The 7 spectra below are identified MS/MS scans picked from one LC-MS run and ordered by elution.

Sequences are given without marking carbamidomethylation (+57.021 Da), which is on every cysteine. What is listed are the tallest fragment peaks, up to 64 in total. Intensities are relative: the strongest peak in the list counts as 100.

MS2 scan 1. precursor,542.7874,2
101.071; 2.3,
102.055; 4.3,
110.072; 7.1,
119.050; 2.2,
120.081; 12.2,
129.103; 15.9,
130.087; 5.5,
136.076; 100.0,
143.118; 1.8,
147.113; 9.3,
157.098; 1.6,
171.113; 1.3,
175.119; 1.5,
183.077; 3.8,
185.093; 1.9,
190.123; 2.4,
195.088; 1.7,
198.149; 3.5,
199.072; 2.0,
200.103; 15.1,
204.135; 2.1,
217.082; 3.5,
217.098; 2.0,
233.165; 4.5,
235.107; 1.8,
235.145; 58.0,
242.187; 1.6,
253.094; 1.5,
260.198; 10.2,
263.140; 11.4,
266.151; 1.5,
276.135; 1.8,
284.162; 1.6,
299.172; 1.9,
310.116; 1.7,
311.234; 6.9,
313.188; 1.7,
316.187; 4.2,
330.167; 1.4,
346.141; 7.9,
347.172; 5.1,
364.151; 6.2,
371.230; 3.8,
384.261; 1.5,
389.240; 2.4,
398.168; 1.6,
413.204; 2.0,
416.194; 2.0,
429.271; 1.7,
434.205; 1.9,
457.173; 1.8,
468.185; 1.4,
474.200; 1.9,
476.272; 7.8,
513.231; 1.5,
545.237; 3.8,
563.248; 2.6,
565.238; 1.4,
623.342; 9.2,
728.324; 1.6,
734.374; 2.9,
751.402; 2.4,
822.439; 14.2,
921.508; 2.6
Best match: YVAQFSEIK
Match confidence: 0.99
Fragment matches: imm Y = 136.076 | a2+ = 235.145 | y1-H2O+ = 129.103 | internal AQ = 200.103 | y7+ = 822.439 | imm F = 120.081 | b2+ = 263.140 | y2+ = 260.198 | y1+ = 147.113 | y5+ = 623.342 | internal FSE-H2O = 346.141 | y4+ = 476.272 | internal FSE = 364.151 | y1-NH3+ = 130.087 | internal AQF = 347.172 | imm E = 102.055 | y3-H2O+ = 371.230 | internal SE = 217.082 | y6-NH3+ = 734.374 | y8+ = 921.508 | y3+ = 389.240 | y6+ = 751.402 | imm Q = 101.071 | internal FS-H2O = 217.098 | internal SE-H2O = 199.072 | internal VAQ = 299.172 | internal AQFS = 434.205 | internal FS = 235.107 | internal VA-CO = 143.118 | internal QF = 276.135 | y2-H2O+ = 242.187 | internal SEI = 330.167 | internal VA = 171.113

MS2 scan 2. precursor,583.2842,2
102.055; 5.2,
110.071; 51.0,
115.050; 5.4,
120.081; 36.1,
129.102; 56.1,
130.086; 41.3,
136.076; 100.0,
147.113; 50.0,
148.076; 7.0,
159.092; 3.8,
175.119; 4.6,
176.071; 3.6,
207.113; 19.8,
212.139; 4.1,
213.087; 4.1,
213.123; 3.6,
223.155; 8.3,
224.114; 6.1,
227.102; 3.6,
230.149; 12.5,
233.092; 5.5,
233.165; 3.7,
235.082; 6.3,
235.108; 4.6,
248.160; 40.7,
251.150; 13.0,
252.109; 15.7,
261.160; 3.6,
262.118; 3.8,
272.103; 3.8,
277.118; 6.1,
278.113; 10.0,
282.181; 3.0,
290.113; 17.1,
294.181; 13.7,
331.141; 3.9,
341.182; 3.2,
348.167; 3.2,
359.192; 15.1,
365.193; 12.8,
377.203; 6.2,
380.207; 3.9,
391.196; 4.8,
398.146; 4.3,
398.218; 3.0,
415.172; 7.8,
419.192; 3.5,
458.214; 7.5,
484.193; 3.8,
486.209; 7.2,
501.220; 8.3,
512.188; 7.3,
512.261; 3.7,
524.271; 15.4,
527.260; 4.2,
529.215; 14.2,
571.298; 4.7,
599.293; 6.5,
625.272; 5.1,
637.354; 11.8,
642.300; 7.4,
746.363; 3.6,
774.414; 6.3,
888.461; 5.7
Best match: (carb)-AYNHLFETK
Match confidence: 0.99
Fragment matches: imm Y = 136.076 | y1-H2O+ = 129.102 | imm H = 110.071 | y1+ = 147.113 | y1-NH3+ = 130.086 | y2+ = 248.160 | imm F = 120.081 | internal NH = 252.109 | y4+ = 524.271 | y3-H2O+ = 359.192 | b4+ = 529.215 | internal HL = 251.150 | internal NHL = 365.193 | y2-H2O+ = 230.149 | y5+ = 637.354 | b2+ = 278.113 | internal HL-CO = 223.155 | a4+ = 501.220 | internal YNH = 415.172 | b5+ = 642.300 | b4-NH3+ = 512.188 | y6+ = 774.414 | y3+ = 377.203 | internal NH-CO = 224.114 | internal FE = 277.118 | y7+ = 888.461 | b1+ = 115.050 | imm E = 102.055 | b5-NH3+ = 625.272 | internal HLFE = 527.260 | internal NHLF = 512.261 | internal LF-CO = 233.165 | internal LF = 261.160 | internal HLF = 398.218

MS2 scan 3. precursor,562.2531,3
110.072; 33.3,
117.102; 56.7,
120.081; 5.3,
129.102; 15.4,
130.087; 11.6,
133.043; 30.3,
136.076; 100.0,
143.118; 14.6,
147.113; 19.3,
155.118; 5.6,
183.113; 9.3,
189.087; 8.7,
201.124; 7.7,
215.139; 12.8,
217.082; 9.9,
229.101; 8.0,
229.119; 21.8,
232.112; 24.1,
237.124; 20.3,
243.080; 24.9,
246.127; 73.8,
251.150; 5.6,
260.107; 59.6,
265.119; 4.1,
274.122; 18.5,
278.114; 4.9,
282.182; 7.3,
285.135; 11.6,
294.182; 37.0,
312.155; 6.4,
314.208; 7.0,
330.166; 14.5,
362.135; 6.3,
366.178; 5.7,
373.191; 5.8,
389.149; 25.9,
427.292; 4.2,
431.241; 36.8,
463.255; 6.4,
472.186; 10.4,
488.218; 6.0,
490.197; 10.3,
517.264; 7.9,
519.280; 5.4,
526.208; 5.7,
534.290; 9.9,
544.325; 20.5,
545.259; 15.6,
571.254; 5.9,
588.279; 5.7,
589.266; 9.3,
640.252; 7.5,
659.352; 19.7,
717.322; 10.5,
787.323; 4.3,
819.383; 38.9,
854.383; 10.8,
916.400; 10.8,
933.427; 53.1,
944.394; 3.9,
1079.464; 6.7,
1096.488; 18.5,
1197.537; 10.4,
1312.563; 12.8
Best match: VCLDTYNCDLHFK
Match confidence: 0.99
Fragment matches: imm Y = 136.076 | internal CL-CO = 246.127 | b2+ = 260.107 | y7+ = 933.427 | y6+ = 819.383 | y2+ = 294.182 | y3+ = 431.241 | imm H = 110.072 | imm C(cam) = 133.043 | internal CLD = 389.149 | a2+ = 232.112 | internal LD = 229.119 | y4+ = 544.325 | internal TY-CO = 237.124 | y5+ = 659.352 | y1+ = 147.113 | internal CL = 274.122 | y8+ = 1096.488 | y1-H2O+ = 129.102 | internal LDT = 330.166 | y10+ = 1312.563 | internal HF = 285.135 | y1-NH3+ = 130.087 | y7-NH3+ = 916.400 | y9+ = 1197.537 | internal CLDT = 490.197 | internal DT = 217.082 | b5+ = 589.266 | internal DT-CO = 189.087 | internal LD-CO = 201.124 | y8-NH3+ = 1079.464 | internal LDT-H2O = 312.155 | b4+ = 488.218 | b5-H2O+ = 571.254 | b3+ = 373.191 | internal DLH = 366.178 | internal CDLH = 526.208 | internal LH = 251.150 | imm F = 120.081 | internal YN = 278.114 | internal TY = 265.119

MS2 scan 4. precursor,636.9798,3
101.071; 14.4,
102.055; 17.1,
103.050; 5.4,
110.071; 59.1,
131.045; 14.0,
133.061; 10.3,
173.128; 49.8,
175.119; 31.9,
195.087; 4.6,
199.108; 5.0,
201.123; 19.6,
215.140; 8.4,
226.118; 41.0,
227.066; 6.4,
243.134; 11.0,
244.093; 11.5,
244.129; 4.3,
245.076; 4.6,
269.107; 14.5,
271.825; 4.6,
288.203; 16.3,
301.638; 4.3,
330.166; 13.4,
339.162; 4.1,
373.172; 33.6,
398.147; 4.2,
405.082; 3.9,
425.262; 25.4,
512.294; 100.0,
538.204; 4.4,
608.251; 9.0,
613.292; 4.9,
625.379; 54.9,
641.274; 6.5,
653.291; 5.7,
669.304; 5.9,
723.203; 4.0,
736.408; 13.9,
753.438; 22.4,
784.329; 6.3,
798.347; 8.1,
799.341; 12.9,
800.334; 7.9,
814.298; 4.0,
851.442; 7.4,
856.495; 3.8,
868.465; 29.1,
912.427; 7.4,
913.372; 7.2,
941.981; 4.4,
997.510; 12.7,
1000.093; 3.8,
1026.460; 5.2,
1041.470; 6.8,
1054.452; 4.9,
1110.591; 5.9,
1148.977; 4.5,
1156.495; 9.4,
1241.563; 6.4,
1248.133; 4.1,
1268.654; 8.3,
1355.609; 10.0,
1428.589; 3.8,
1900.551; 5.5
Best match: (carb)-SIEMHGTLEDQLSHLR
Match confidence: 0.99
Fragment matches: y4+ = 512.294 | imm H = 110.071 | y5+ = 625.379 | internal LS-CO = 173.128 | b2-H2O+ = 226.118 | b3+ = 373.172 | y1+ = 175.119 | y7+ = 868.465 | y3+ = 425.262 | y6+ = 753.438 | internal LS = 201.123 | imm E = 102.055 | y2+ = 288.203 | internal MH = 269.107 | imm Q = 101.071 | b1+ = 131.045 | y6-NH3+ = 736.408 | b7+ = 799.341 | y8+ = 997.510 | internal DQ = 244.093 | internal IE = 243.134 | b10+ = 1156.495 | internal TL = 215.140 | y11+ = 1268.654 | y7-NH3+ = 851.442 | b8+ = 912.427 | b9+ = 1041.470 | b5+ = 641.274 | internal ED-H2O = 227.066 | y9+ = 1110.591 | a1+ = 103.050 | internal HG = 195.087 | internal ED = 245.076 | b2+ = 244.129 | internal EMH = 398.147

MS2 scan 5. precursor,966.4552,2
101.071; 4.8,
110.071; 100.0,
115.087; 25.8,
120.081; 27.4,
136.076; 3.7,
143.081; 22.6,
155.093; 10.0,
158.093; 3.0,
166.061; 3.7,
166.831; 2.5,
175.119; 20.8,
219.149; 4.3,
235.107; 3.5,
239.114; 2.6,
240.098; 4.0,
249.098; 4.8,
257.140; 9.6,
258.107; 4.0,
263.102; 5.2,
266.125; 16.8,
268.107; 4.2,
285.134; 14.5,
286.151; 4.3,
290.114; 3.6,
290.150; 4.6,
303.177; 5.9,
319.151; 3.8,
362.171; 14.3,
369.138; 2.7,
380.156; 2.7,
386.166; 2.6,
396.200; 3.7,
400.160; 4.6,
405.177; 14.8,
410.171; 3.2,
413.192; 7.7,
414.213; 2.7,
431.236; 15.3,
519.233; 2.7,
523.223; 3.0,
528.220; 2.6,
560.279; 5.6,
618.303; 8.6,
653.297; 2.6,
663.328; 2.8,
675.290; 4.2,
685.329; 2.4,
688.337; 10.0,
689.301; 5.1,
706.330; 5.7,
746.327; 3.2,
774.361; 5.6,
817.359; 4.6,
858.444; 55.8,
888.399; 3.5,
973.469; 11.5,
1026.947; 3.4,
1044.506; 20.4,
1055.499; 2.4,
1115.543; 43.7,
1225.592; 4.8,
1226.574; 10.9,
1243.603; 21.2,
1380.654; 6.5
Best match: (carb)-VFDFHQAADGIQEQQR
Match confidence: 0.99
Fragment matches: imm H = 110.071 | y7+ = 858.444 | y10+ = 1115.543 | imm F = 120.081 | a1+ = 115.087 | b1+ = 143.081 | y11+ = 1243.603 | y1+ = 175.119 | y9+ = 1044.506 | internal HQ = 266.125 | y3+ = 431.236 | b3+ = 405.177 | internal FH = 285.134 | y8+ = 973.469 | y5+ = 688.337 | internal FH-CO = 257.140 | internal FHQ = 413.192 | y12+ = 1380.654 | y2+ = 303.177 | y4+ = 560.279 | internal FD = 263.102 | b5+ = 689.301 | imm Q = 101.071 | y11-H2O+ = 1225.592 | b6+ = 817.359 | internal DFH = 400.160 | b2+ = 290.150 | y2-NH3+ = 286.151 | internal QE = 258.107 | internal QE-H2O = 240.098 | internal FD-CO = 235.107 | b7+ = 888.399 | internal FDF = 410.171 | y1-NH3+ = 158.093 | y3-NH3+ = 414.213 | internal QEQ = 386.166 | internal DFHQ = 528.220

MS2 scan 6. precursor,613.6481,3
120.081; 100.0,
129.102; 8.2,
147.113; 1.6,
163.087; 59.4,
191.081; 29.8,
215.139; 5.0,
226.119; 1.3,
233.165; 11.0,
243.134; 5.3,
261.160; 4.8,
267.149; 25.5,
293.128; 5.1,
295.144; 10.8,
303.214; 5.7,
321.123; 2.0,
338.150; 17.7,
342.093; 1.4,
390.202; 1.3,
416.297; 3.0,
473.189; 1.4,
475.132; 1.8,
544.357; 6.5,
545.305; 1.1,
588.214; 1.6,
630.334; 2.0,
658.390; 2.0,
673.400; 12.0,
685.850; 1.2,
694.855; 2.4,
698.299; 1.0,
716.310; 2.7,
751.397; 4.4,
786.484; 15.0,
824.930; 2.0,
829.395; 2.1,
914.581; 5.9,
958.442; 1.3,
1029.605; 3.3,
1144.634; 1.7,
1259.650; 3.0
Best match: (carb)-FFLEDDDKLEQIRK
Match confidence: 0.99
Fragment matches: imm F = 120.081 | a1+ = 163.087 | b1+ = 191.081 | b2+ = 338.150 | y6+ = 786.484 | y5+ = 673.400 | internal FL-CO = 233.165 | y1-H2O+ = 129.102 | y4+ = 544.357 | y7+ = 914.581 | y2+ = 303.214 | internal LE = 243.134 | internal LE-CO = 215.139 | internal FL = 261.160 | y12++ = 751.397 | y8+ = 1029.605 | y3+ = 416.297 | y10+ = 1259.650 | y11++ = 694.855 | y13++ = 824.930 | y10++ = 630.334 | internal EDDD = 475.132 | y9+ = 1144.634 | y1+ = 147.113 | internal LEDD = 473.189 | internal FLE = 390.202 | y11-H2O++ = 685.850

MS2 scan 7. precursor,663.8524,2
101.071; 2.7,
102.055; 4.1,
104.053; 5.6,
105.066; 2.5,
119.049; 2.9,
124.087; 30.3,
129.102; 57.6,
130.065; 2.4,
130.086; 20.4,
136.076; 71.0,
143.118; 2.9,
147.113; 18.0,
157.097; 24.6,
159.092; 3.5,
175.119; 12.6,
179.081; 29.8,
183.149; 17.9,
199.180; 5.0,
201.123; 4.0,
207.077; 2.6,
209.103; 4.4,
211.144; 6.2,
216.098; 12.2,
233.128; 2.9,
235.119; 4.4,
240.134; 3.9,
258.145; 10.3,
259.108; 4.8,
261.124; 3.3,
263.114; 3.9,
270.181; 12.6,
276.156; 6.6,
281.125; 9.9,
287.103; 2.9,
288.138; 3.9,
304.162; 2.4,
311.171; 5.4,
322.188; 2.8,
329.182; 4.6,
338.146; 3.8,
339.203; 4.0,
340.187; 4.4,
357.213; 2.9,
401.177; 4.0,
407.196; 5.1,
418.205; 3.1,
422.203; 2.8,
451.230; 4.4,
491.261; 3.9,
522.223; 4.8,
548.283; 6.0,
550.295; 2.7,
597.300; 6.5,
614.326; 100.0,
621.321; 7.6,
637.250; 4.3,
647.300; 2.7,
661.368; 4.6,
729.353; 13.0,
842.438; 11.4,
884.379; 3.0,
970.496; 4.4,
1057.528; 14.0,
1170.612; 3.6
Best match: (carb)-IISQLDPVNER
Match confidence: 0.99
Fragment matches: y5+ = 614.326 | a1+ = 129.102 | b1+ = 157.097 | y9+ = 1057.528 | y6+ = 729.353 | y1+ = 175.119 | b2+ = 270.181 | internal SQ = 216.098 | y7+ = 842.438 | y5-NH3+ = 597.300 | internal PVN = 311.171 | internal ISQ = 329.182 | y8+ = 970.496 | imm E = 102.055 | b3-H2O+ = 339.203 | internal IS = 201.123 | y3-NH3+ = 401.177 | y10+ = 1170.612 | y3+ = 418.205 | b3+ = 357.213 | imm Q = 101.071 | y2+ = 304.162

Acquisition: This sample is of Homo sapiens origin. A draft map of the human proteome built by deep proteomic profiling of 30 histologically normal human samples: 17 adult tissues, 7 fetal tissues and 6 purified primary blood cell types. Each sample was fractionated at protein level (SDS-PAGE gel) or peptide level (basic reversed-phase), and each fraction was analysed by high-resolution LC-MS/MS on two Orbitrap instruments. Conditions of this sample: clinical group: histologically normal; time: adult; material: monocytes; extract: basic reversed-phase peptide fractionation; method: basic reversed-phase fractionation, LTQ Orbitrap Velos; fraction: 08. Fragmentation | HCD.